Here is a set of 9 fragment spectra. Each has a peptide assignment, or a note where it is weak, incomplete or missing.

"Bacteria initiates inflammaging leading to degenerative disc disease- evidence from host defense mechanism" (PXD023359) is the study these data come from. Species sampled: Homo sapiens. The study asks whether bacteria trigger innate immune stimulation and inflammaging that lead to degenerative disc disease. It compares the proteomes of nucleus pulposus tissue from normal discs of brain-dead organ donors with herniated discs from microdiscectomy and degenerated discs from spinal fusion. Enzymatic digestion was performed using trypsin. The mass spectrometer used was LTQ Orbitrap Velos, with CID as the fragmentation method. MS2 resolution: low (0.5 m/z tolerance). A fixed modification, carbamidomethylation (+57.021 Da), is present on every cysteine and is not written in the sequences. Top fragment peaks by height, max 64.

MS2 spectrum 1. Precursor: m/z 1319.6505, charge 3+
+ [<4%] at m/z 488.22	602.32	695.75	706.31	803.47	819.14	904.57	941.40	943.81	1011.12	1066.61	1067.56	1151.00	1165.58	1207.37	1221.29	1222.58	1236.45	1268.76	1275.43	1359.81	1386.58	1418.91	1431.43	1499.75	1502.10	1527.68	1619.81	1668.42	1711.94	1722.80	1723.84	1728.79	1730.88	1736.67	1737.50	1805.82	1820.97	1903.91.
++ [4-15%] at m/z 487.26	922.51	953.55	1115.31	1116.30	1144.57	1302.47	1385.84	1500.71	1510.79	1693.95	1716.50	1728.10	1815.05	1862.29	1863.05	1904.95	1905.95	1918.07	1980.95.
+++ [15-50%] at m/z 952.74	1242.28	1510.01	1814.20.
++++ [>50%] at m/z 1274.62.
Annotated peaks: 487.26 y4, 602.32 y5, 1222.58 y11, 1499.75 y13, 1693.95 y15, 1903.91 y17, 952.74 y17++, 1115.31 y20++, 1151.00 y21++, 1207.37 y22++, 1862.29 y35++, 1728.79 b17, 922.51 b9-H2O, 488.22 y4 isotope
Potential peptides:
#1 HPPPVPAEDPAAFSMLAPLDPLGHNYGVYTVTDQSPR, very likely, 90%
Intensity explained: 18%
Source protein: Cartilage intermediate layer protein 2 (CILP2, Q8IUL8)
Protein's organism: Homo sapiens
Stretches of unproven order: H1-P2, P3-M15, P18-D20, P21-L22, G23-H24, N25-Y26, G27-T32, Q34-R37

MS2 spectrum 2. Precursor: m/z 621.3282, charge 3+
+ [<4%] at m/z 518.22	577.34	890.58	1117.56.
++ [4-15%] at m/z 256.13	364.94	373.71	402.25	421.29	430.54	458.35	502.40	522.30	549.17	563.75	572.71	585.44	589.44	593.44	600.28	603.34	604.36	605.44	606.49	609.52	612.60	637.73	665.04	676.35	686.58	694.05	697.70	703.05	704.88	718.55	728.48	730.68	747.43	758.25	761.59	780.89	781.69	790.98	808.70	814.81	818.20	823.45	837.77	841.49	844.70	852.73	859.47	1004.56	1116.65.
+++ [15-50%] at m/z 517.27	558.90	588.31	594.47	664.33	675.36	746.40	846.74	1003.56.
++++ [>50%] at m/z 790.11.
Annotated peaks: 1003.56 y9, 502.40 y9++, 1116.65 y10, 558.90 y10++, 594.47 y11++, 675.36 b5, 746.40 b6, 859.47 b7, 844.70 b15++, 728.48 b6-H2O, 841.49 b7-H2O, 676.35 b5 isotope, 747.43 b6 isotope, 1004.56 y9 isotope, 1117.56 y10 isotope
Potential peptides:
#1 LEREFAIQSQITEAAR, toss-up, 55%
#2 DLRTTPETTTAAPKMTK, long shot, 5%
#3 something else, toss-up, 40%

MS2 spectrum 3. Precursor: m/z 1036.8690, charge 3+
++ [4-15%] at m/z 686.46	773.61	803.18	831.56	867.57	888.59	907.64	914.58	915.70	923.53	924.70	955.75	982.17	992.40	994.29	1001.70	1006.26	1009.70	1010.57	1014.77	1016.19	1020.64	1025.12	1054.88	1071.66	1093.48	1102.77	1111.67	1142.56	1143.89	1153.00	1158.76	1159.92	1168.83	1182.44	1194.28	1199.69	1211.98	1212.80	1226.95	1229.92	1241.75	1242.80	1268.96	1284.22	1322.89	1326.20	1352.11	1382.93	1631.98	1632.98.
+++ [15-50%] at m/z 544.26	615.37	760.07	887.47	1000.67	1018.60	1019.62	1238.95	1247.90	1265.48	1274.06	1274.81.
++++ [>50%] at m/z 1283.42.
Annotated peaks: 544.26 y6, 615.37 y7, 686.46 y8, 887.47 y10, 1000.67 y11, 1071.66 y12, 1199.69 y13, 955.75 b17++, 1019.62 b18++, 1111.67 b20++, 1168.83 b21++, 1211.98 b22++, 1247.90 b23++, 1283.42 b24++, 831.56 b15-H2O++, 1010.57 b18-H2O++, 1102.77 b20-H2O++, 1238.95 b23-H2O++, 1322.89 b25-H2O++, 888.59 y10 isotope, 1001.70 y11 isotope
Potential peptides:
#1 KMEFITSLLDALTTDMVQAINSAAPTGGGR, very likely, 90%
Intensity explained: 47%
Source protein: SPARC-related modular calcium-binding protein 1 (SMOC1, Q9H4F8)
Protein's organism: Homo sapiens
Stretches of unproven order: K1-V17, P25-R30

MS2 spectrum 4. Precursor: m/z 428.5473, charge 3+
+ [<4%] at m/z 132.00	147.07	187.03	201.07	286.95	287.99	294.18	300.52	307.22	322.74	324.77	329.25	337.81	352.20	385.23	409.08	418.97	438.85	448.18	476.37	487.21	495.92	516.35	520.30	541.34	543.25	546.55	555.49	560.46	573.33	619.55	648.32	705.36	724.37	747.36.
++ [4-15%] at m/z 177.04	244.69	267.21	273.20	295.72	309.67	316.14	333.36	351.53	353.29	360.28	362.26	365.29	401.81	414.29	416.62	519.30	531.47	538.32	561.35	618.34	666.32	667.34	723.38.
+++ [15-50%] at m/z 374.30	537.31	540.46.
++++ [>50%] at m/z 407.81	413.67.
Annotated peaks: 294.18 y2, 537.31 y4, 747.36 b6, 374.30 b6++, 495.92 b8++, 519.30 y4-H2O, 520.30 y4-H2O isotope, 538.32 y4 isotope
Potential peptides:
#1 RLMMSKENM(ox)K, very likely, 95%
Intensity explained: 16%
Stretches of unproven order: R1-K6, E7-N8, M9-K10

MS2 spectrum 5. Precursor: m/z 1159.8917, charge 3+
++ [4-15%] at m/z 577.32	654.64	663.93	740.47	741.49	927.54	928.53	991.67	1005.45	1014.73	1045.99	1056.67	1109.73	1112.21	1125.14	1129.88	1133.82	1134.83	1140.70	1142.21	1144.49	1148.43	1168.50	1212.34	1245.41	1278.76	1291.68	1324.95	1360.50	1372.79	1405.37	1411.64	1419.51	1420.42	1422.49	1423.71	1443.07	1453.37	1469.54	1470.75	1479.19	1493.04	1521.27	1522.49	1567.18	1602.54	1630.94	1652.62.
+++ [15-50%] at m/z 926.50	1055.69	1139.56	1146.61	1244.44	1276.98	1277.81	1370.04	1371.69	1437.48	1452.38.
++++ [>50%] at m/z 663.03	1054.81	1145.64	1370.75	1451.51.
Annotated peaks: 740.47 y6, 926.50 y8, 1168.50 y10, 1324.95 y11, 663.03 y11++, 1005.45 y16++, 1054.81 y17++, 1112.21 y18++, 1244.44 y20++, 1451.51 y24++, 577.32 b5, 991.67 b9, 1370.75 b12, 1212.34 b20++, 1276.98 b21++, 1370.04 b23++, 1419.51 b24++, 1493.04 b25++, 1652.62 b28++, 741.49 y6 isotope, 927.54 y8 isotope, 1371.69 b12 isotope
Potential peptides:
#1 TYGVRPSTETYDVYCFVDRLEGEVFFATR, very likely, 90%
Intensity explained: 49%
Source protein: Aggrecan core protein (ACAN, P16112)
Protein's organism: Homo sapiens
Stretches of unproven order: T1-R5, P6-E9, T10-Y11, Y14-D18, G22-E23, F26-T28

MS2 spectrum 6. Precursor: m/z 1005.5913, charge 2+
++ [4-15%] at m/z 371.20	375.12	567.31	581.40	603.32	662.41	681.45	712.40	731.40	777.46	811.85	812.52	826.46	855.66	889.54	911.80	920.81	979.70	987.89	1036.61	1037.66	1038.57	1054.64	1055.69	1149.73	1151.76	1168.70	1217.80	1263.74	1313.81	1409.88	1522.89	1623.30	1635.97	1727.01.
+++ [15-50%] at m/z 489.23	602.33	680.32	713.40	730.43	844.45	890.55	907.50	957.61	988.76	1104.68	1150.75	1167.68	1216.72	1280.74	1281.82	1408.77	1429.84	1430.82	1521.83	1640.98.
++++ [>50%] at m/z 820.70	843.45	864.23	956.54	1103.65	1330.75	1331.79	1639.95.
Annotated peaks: 375.12 y3, 489.23 y4, 602.33 y5, 730.43 y6, 843.45 y7, 956.54 y8, 1103.65 y9, 1216.72 y10, 1330.75 y11, 1429.84 y12, 1639.95 y14, 820.70 y14++, 1727.01 y15, 864.23 y15++, 920.81 y16++, 371.20 b4, 581.40 b6, 680.32 b7, 907.50 b9, 1054.64 b10, 1167.68 b11, 1280.74 b12, 1408.77 b13, 1521.83 b14, 1635.97 b15, 712.40 y6-H2O, 713.40 y6-NH3, 826.46 y7-NH3, 1313.81 y11-NH3, 662.41 b7-H2O, 777.46 b8-NH3, 889.54 b9-H2O, 890.55 b9-NH3, 1036.61 b10-H2O, 1037.66 b10-NH3, 1149.73 b11-H2O, 1150.75 b11-NH3, 1263.74 b12-NH3, 603.32 y5 isotope, 681.45 b7 isotope, 731.40 y6 isotope, 844.45 y7 isotope, 957.61 y8 isotope, 1038.57 b10-NH3 isotope, 1055.69 b10 isotope, 1104.68 y9 isotope, 1151.76 b11-NH3 isotope, 1168.70 b11 isotope, 1217.80 y10 isotope, 1281.82 b12 isotope, 1331.79 y11 isotope, 1409.88 b13 isotope, 1430.82 y12 isotope, 1522.89 b14 isotope, 1640.98 y14 isotope
Potential peptides:
#1 GLLSPLVNLFILQLNNNK, near certain, 99%
Intensity explained: 94%
Source protein: Chondroadherin (CHAD, O15335)
Protein's organism: Homo sapiens
Stretches of unproven order: G1-L2, P5-L6, N16-K18

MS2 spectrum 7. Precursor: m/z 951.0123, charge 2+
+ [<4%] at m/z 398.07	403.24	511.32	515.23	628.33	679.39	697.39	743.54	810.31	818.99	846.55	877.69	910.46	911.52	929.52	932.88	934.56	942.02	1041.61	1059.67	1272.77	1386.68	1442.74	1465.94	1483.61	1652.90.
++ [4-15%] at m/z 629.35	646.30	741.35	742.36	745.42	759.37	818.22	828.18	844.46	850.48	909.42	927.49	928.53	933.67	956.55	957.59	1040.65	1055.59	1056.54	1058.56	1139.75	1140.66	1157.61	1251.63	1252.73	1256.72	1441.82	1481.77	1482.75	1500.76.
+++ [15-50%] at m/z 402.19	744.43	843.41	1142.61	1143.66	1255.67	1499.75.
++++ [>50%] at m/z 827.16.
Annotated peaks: 402.19 y4, 515.23 y5, 629.35 y6, 744.43 y7, 843.41 y8, 956.55 y9, 1055.59 y10, 1142.61 y11, 1255.67 y12, 1441.82 y13, 1652.90 y15, 827.16 y15++, 646.30 b5, 759.37 b6, 1058.56 b9, 1157.61 b10, 1272.77 b11, 1386.68 b12, 1499.75 b13, 741.35 b6-H2O, 927.49 b8-H2O, 1040.65 b9-H2O, 1139.75 b10-H2O, 1140.66 b10-NH3, 1481.77 b13-H2O, 1482.75 b13-NH3, 942.02 p-H2O++, 403.24 y4 isotope, 745.42 y7 isotope, 844.46 y8 isotope, 957.59 y9 isotope, 1056.54 y10 isotope, 1059.67 b9 isotope, 1143.66 y11 isotope, 1256.72 y12 isotope, 1442.74 y13 isotope, 1483.61 b13-NH3 isotope, 1500.76 b13 isotope
Potential peptides:
#1 FTPNWLSVLVDNLPGTK, near certain, 99%
Intensity explained: 79%
Source protein: Tumor necrosis factor receptor superfamily member 11B (TNFRSF11B, O00300)
Protein's organism: Homo sapiens
Stretches of unproven order: F1-T2, P3-N4, P14-K17

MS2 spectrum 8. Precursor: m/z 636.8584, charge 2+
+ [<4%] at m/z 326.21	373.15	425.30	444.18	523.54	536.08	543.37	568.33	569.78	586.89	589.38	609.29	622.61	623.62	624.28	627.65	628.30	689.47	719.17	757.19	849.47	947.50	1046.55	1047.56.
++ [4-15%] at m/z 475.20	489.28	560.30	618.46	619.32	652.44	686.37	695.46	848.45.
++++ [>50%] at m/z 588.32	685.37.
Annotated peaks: 489.28 y4, 848.45 y7, 947.50 y8, 326.21 b3, 425.30 b4, 849.47 y7 isotope
Potential peptides:
#1 VIIVQACRGEK, toss-up, 40%
#2 ILVSNGTDVNLK, long shot, 25%
#3 something else, long shot, 35%

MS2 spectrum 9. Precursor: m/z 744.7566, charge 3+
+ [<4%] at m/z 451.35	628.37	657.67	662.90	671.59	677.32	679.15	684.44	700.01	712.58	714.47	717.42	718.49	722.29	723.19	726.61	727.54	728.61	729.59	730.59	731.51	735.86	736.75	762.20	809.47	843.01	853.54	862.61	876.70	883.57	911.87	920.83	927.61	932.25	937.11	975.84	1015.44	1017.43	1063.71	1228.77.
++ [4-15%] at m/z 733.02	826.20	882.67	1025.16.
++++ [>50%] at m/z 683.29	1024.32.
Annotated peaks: 662.90 y11++, 712.58 y12++, 762.20 y13++, 826.20 y14++, 882.67 y15++, 932.25 y16++, 1024.32 y18++, 683.29 y18+++
Potential peptides:
#1 GQPSVLQVVNLPIVERPVCK, very likely, 90%
Intensity explained: 71%
Source protein: Prothrombin (F2, P00734)
Protein's organism: Homo sapiens
Stretches of unproven order: G1-Q2, P3-S4, N10-K20